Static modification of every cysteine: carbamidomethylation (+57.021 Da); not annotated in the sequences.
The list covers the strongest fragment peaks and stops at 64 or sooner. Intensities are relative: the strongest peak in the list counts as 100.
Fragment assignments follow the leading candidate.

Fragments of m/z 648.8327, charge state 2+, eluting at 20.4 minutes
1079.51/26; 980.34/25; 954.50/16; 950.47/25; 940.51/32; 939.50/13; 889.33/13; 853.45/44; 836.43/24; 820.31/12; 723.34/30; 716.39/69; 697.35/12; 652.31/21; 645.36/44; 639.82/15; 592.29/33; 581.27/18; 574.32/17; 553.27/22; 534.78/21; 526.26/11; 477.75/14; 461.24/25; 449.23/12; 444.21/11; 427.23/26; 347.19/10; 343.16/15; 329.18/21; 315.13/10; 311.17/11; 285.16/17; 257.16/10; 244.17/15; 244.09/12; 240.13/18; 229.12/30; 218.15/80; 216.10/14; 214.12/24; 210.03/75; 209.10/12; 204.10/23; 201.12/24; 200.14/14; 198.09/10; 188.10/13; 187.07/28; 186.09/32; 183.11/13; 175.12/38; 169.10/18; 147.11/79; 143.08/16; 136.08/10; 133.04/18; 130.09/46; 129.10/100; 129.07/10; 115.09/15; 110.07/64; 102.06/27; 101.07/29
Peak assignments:
147.11 y1
218.15 y2
347.19 y3
461.24 y4
574.32 y5
645.36 y6
716.39 y7
853.45 y8
427.23 y8^2
954.50 y9
477.75 y9^2
534.78 y10^2
592.29 y11^2
229.12 b2
343.16 b3
444.21 b4
581.27 b5
652.31 b6
723.34 b7
836.43 b8
950.47 b9
1079.51 b10
129.10 y1-H2O
130.09 y1-NH3
200.14 y2-H2O
329.18 y3-H2O
526.26 y10-NH3^2
201.12 a2
553.27 a5
639.82 precursor-H2O^2
115.09 int AA-CO
143.08 int AA
188.10 int NT-CO
198.09 int NT-H2O
209.10 int HA
216.10 int NT
244.09 int NE
315.13 int NEA
102.06 Imm-E
110.07 Imm-H
Candidate sequences:
1) LDNTHAALNEAK - very strong
Precursor mass error: +3.0 ppm
Matched intensity: 69%
Bond coverage: 11 of 11
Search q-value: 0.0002
Neutral mass: 1295.651 Da

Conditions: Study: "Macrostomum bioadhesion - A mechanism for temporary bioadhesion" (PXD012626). This sample is of Macrostomum lignano origin. Digested with trypsin. Fragment spectra were generated by HCD and measured on Q Exactive.